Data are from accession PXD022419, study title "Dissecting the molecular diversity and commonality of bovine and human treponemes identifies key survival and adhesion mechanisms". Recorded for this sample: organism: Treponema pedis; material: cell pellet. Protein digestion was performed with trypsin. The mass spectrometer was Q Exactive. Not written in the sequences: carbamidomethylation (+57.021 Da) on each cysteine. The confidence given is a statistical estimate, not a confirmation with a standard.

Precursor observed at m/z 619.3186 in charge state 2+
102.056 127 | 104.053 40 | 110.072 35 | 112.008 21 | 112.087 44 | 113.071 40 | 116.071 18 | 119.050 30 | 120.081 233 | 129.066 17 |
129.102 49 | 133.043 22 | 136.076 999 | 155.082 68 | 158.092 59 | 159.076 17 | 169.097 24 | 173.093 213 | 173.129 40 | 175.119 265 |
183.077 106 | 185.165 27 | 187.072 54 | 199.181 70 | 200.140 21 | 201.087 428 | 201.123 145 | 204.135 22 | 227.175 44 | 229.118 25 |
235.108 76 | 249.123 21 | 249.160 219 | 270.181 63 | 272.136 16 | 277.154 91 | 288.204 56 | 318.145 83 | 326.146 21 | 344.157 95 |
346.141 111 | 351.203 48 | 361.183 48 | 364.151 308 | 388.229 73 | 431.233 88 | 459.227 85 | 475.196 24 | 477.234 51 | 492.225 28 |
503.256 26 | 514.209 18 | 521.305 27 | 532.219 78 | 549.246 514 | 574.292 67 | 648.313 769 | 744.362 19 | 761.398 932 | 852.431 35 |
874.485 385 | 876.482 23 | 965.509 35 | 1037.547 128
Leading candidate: EAYIIVGMGER
Confidence in the match: 0.99
Modified residues: none | Molecular formula: C54H88N14O17S | Monoisotopic mass: 1236.6173 Da | Mass error: +4.4 ppm | Backbone bonds with an ion: 8 of 10
Annotated peaks: a1 at 102.056 | imm M at 104.053 | imm R-NH3 at 112.087 | imm Y at 136.076 | y1-NH3 at 158.092 | GE-CO internal at 159.076 | a2 at 173.093 | y1 at 175.119 | b2-H2O at 183.077 | GE internal at 187.072 | II-CO internal at 199.181 | b2 at 201.087 | II internal at 227.175 | AY internal at 235.108 | YI-CO internal at 249.160 | IVG internal at 270.181 | YI internal at 277.154 | y3-NH3 at 344.157 | b3-H2O at 346.141 | y3 at 361.183 | b3 at 364.151 | b4-H2O at 459.227 | y4-NH3 at 475.196 | b4 at 477.234 | y4 at 492.225 | y5-NH3 at 532.219 | y5 at 549.246 | y6 at 648.313 | y7 at 761.398 | y8 at 874.485 | y9 at 1037.547